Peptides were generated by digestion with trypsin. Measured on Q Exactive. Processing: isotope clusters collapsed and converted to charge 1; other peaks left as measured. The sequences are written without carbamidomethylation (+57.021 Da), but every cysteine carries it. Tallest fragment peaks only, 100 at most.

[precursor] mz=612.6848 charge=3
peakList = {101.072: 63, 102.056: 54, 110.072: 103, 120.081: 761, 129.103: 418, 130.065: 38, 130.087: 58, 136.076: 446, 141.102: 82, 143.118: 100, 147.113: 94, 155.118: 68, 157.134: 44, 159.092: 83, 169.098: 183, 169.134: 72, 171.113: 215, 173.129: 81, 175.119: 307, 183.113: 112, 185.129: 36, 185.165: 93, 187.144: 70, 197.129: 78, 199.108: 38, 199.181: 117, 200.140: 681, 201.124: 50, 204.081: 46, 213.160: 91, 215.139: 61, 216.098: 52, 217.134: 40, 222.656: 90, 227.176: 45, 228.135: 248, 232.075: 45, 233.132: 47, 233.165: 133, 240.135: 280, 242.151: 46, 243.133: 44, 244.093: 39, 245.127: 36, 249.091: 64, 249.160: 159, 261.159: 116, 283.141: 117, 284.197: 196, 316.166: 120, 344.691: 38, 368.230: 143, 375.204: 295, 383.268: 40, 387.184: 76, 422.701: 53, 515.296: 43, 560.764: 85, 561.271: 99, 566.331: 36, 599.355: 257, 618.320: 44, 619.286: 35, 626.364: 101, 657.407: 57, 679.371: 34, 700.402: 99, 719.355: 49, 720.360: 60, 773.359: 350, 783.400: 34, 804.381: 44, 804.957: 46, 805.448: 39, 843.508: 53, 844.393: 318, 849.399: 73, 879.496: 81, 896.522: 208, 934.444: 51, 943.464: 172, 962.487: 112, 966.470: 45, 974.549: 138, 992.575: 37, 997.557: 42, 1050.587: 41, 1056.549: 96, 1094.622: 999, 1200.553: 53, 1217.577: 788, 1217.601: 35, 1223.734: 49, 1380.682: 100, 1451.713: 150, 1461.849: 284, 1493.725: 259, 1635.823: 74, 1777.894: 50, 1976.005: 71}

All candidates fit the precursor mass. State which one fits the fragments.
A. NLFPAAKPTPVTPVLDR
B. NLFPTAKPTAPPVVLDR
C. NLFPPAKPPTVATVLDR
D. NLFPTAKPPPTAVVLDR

Selected: A, NLFPAAKPTPVTPVLDR. b and y ions that find a matching peak: 9 for A, 5 for B, 5 for C and 5 for D.

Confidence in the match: 99%
Annotation:
175.119,y1
599.355,y5
700.402,y6
896.522,y8
1094.622,y10
1461.849,y14
804.957,y15(2+)
228.135,b2
375.204,b3
879.496,y8-NH3
200.140,a2
240.135,internal PAA
316.166,internal FPA
368.230,internal PAAK
566.331,internal PAAKPT
120.081,imm(F)